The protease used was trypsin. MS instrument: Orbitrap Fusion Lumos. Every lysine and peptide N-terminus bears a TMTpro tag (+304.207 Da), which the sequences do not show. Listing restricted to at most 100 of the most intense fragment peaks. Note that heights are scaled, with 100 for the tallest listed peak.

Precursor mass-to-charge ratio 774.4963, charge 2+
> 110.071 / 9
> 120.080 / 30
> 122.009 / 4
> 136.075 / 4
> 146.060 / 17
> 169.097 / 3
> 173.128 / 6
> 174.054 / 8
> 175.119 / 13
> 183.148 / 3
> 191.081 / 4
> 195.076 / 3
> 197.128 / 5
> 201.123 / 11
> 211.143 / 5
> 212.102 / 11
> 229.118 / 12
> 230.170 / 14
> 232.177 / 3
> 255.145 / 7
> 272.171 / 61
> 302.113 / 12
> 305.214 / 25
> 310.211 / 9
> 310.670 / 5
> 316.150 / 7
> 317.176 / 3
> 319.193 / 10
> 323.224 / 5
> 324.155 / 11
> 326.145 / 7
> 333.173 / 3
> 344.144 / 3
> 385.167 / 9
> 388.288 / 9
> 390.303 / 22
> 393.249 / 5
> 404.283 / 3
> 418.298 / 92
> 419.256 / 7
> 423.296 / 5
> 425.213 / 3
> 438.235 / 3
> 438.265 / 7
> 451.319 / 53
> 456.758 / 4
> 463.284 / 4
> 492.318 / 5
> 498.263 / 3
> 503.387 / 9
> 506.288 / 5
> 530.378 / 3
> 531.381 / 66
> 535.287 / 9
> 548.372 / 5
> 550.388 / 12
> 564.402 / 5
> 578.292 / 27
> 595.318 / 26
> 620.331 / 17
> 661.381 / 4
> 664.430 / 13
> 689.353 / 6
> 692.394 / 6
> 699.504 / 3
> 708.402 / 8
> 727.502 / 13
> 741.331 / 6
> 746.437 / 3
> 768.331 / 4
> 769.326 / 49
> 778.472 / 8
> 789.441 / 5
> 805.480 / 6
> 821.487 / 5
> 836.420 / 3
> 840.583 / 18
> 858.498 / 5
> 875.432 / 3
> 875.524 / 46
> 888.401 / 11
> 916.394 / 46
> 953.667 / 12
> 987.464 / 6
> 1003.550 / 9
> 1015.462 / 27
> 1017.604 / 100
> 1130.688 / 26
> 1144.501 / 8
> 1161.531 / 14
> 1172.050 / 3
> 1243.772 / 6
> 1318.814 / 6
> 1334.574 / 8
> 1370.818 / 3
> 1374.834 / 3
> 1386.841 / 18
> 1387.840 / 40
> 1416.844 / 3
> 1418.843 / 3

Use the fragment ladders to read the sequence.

The precursor ion (m/z 774.4963, charge 2+) has a neutral mass of 1546.978 Da.

y ions: C-terminus first, starting mass water plus a proton (19.018):
y1 175.119: +156.101 = R
y2 272.171: +97.052 = P
y4 498.263: +226.092 = a gap consistent with E + P
y5 595.318: +97.055 = P
y6 708.402: +113.084 = L/I
y7 821.487: +113.085 = L/I
y9 1017.604: +196.117 = a gap consistent with P + V
y10 1130.688: +113.084 = L/I
Step from the last y ion to MH+: 417.30 = L/I with the terminal +304.21

Series: b; read from: N-terminus; start: a proton (1.007):
b1 418.298: +417.291 = L/I with the terminal +304.21
b2 531.381: +113.083 = L/I
b4 727.502: +196.121 = a gap consistent with P + V
b5 840.583: +113.081 = L/I
b6 953.667: +113.084 = L/I

These singly charged ions give only part of the sequence: LL[196.121]LLP[226.092]PR. Any L could be I.

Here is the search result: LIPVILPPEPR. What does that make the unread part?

PV accounts for the 196.121 gap (calc. 196.121).
PE accounts for the 226.092 gap (calc. 226.095).
Total: 1546.977 Da calculated, 1546.978 Da from the precursor.

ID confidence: high
Annotated peaks: 1017.604 [y9] | 418.298 [b1] | 531.381 [b2] | 272.171 [y2] | 578.292 [y5-NH3] | 1130.688 [y10] | 595.318 [y5] | 305.214 [cleaved tag] | 390.303 [a1] | 840.583 [b5] | 175.119 [y1] | 727.502 [b4] | 953.667 [b6] | 324.155 [PPE internal] | 503.387 [a2] | 310.211 [IPV internal] | 708.402 [y6] | 255.145 [y2-NH3] | 821.487 [y7] | 423.296 [IPVI internal] | 699.504 [a4] | 498.263 [y4]